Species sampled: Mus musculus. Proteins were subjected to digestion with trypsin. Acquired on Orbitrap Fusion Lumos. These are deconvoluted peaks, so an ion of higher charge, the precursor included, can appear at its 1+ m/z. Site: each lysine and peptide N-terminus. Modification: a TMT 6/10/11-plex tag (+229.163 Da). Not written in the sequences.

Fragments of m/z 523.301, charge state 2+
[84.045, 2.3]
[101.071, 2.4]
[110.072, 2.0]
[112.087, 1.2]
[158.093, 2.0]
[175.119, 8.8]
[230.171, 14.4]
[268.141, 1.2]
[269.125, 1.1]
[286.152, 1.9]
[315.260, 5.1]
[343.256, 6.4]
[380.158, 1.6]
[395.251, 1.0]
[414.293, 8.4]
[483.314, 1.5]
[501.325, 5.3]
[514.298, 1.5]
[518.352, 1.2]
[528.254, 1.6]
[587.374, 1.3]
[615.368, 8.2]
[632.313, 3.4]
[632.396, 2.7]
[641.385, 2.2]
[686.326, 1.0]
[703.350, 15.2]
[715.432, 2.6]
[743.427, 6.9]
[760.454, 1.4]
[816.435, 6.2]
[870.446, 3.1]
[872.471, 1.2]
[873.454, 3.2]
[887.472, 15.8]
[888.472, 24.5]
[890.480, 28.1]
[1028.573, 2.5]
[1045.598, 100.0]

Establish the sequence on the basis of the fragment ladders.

The precursor has m/z 523.301 and charge 2+, which gives a neutral mass of 1044.587 Da.

y ladder (C-terminus first), start = water + proton (19.018):
y1 175.119: +156.101 = R
y? 632.313: +457.194 = a gap that this step does not resolve
y? 703.350: +71.037 = A
Remaining mass between the last y ion and MH+: 342.24 = L/I with the terminal +229.16

Series: b; read from: N-terminus; start: a proton (1.007):
b1 343.256: +342.249 = L/I with the terminal +229.16
b2 414.293: +71.037 = A
b3 501.325: +87.032 = S
b4 615.368: +114.043 = N
b5 743.427: +128.059 = Q
Last b -> MH+ - H2O (whole peptide): 284.16 = a gap consistent with Q + R

Joining the ladders at b 743.427 and y 175.119: 128.06 = Q

The peptide in the match is IASNQQR, at 1044.588 Da by calculation. The ladders do not distinguish L from I.

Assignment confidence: very high, 99%
Fragment ions:
mz,ion
175.119,y1
632.313,y5
703.350,y6
343.256,b1
414.293,b2
501.325,b3
615.368,b4
743.427,b5
158.093,y1-NH3
286.152,y2-NH3
528.254,y4-NH3
686.326,y6-NH3
483.314,b3-H2O
315.260,a1
587.374,a4
715.432,a5
514.298,prec-H2O^2+
1045.598,prec
84.045,Imm-Q-NH3
101.071,Imm-Q
112.087,Imm-R-NH3
230.171,whole tag